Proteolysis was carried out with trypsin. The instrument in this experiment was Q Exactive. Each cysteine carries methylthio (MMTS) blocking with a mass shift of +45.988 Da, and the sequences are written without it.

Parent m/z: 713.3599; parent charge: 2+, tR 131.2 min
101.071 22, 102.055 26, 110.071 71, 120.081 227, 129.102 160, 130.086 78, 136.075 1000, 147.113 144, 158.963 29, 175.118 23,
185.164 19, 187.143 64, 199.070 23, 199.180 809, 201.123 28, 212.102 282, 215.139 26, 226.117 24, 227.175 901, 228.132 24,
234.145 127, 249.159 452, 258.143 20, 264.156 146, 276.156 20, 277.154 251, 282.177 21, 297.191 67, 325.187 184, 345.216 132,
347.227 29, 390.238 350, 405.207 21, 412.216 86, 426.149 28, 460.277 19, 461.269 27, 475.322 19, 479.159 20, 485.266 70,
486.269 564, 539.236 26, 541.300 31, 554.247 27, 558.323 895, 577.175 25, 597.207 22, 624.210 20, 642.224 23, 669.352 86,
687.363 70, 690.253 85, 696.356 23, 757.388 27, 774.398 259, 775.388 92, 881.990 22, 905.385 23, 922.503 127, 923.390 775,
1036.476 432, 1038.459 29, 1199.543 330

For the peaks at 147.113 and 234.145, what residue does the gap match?
The distance between the peaks is 87.032, which fits the residue mass of serine (S), 87.032.

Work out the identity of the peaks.
imm(E)	102.055
y1-H2O	129.102
y1-NH3	130.086
imm(Y)	136.075
y1	147.113
a2	199.180
internal IS	201.123
internal PN	212.102
b2	227.175
internal NI	228.132
y2	234.145
internal LY-CO	249.159
internal LY	277.154
internal PNI	325.187
y3	347.227
b3	390.238
internal PNIS	412.216
internal YLC	426.149
y4	461.269
internal LCSE	479.159
internal LYLC	539.236
y5-NH3	541.300
y5	558.323
y6-H2O	669.352
y6	687.363
y7	774.398
y8-H2O	905.385
y8	923.390
y9	1036.476
y10	1199.543

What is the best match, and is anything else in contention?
{"LLYLCSEPNISK": 0.99}